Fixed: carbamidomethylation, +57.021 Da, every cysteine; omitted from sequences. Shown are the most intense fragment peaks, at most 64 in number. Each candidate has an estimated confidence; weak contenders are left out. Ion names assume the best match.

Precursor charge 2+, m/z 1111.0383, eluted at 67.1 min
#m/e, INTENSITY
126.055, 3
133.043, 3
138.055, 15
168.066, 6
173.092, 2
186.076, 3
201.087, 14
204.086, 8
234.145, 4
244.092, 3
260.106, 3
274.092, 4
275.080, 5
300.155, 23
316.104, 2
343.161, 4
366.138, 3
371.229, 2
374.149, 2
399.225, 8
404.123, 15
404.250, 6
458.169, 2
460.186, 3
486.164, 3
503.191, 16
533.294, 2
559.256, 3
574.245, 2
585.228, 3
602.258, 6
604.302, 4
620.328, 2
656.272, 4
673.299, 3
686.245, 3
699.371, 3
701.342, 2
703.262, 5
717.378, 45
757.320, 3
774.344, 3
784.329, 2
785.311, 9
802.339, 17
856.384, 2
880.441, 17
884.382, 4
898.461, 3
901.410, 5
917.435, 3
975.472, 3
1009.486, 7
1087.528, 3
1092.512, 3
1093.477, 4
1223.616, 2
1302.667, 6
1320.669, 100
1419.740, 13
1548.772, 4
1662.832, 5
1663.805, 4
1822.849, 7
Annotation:
133.043,Imm-C(cam)
173.092,a2
201.087,b2
234.145,y2
244.092,internal NE
260.106,internal VC
275.080,internal CN
300.155,b3
343.161,internal NEV
371.229,a4
374.149,internal VCN
399.225,b4
404.123,internal CNE
404.250,y4
503.191,internal VCNE
533.294,y5
559.256,b5
604.302,internal PLTEY
620.328,y6
656.272,b6-NH3
673.299,b6
699.371,y7-H2O
717.378,y7
774.344,a7
784.329,b7-H2O
785.311,b7-NH3
802.339,b7
880.441,y8
884.382,b8-NH3
901.410,b8
1009.486,y9
1092.512,y10-H2O
1223.616,y11
1302.667,y12-H2O
1320.669,y12
1419.740,y13
1548.772,y14
1662.832,y15
1822.849,y16
Match: AEVVCNEVPLTEYPSEGLSK
Certainty: 99%
Bond coverage: 15 of 19; Protein's organism: Dicentrarchus labrax; Neutral mass: 2220.062 Da; Order not shown by the fragments: A1-E2, L10-T11, G17-L18, S19-K20

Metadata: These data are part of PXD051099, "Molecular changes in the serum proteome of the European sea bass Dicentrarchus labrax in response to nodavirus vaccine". Source species: Dicentrarchus labrax. Recorded for this sample: material: blood serum. Proteolysis was carried out with trypsin. Spectra were acquired on Orbitrap Exploris 480.